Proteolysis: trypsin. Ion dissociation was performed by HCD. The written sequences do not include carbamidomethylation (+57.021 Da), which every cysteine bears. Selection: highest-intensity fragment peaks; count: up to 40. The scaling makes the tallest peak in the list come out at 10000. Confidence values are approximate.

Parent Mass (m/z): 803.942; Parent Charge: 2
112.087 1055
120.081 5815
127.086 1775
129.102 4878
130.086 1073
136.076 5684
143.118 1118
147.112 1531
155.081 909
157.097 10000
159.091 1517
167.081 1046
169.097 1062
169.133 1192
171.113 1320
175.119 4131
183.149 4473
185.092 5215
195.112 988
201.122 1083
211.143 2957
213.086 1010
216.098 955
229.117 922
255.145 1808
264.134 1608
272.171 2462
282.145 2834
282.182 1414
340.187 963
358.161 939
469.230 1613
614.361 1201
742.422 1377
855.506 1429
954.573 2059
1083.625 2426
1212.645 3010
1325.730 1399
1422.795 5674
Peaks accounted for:
y1+ +R 175.119
y2+ +P 272.171
y6+ 614.361
y7+ +Q 742.422
y8+ +I 855.506
y9+ +V 954.573
y10+ +E 1083.625
y11+ +E 1212.645
y12+ +I 1325.730
y13+ +P 1422.795
b2+ +SP 185.092
b3+ +P 282.145
y2-NH3+ 255.145
b2-H2O+ 167.081
b3-H2O+ 264.134
a2+ 157.097
internal-PI-CO 183.149
internal-PP 195.112
internal-EV-CO 201.122
internal-PI 211.143
internal-QS 216.098
internal-EV 229.117
internal-PIE 340.187
internal-EEV 358.161
internal-PIEE 469.230
imm R-NH3 112.087
Candidate peptides:
#1 SPPIEEVIQSGVVPR	probable, 90%
Formula: C71H119N19O23 | Monoisotopic mass: 1605.8726 Da | Matched intensity: 68% | Bonds covered: 10 of 14 | Measured neutral mass: 1605.869 Da | Order not shown by the fragments: S1-P2, S10-V13